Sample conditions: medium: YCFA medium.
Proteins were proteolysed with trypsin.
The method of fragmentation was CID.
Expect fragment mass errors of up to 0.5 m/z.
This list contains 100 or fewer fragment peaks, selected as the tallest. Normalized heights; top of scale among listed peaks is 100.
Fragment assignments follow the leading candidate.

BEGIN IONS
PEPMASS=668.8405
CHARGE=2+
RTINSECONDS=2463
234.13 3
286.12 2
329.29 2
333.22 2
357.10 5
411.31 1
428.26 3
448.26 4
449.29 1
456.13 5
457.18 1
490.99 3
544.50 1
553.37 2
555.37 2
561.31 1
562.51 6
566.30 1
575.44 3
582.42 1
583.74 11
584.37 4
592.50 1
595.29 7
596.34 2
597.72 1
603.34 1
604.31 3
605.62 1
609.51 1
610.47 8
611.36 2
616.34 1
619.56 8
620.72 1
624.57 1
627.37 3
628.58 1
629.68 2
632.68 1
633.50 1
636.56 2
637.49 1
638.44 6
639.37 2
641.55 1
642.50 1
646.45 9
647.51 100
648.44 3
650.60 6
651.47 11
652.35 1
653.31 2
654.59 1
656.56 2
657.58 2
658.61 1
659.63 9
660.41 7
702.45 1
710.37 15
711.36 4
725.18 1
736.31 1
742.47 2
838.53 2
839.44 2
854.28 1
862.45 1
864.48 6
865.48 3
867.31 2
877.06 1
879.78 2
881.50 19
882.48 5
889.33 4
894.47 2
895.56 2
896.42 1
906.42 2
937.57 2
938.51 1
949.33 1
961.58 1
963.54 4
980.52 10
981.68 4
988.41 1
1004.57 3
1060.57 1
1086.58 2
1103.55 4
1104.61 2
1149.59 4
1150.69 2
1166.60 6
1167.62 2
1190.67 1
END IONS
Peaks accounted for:
234.13 y2
333.22 y3
448.26 y4
595.29 y5
710.37 y6
881.50 y7
980.52 y8
1166.60 y10
583.74 y10++
357.10 b4
456.13 b5
627.37 b6
889.33 b8
1004.57 b9
1103.55 b10
864.48 y7-NH3
963.54 y8-NH3
1149.59 y10-NH3
329.29 a4
428.26 a5
659.63 p-H2O++
449.29 y4 M+1
457.18 b5 M+1
596.34 y5 M+1
711.36 y6 M+1
865.48 y7-NH3 M+1
882.48 y7 M+1
981.68 y8 M+1
1104.61 b10 M+1
1150.69 y10-NH3 M+1
1167.62 y10 M+1
Proposed sequence: VAGEVK[Carbamyl]DFDVSK (0.90)
Modified residues: carbamylation on K6 | Molecular formula: C58H93N15O21 | Species: Butyrivibrio fibrisolvens | Order taken from the database: V1-A2, G3-E4, S11-K12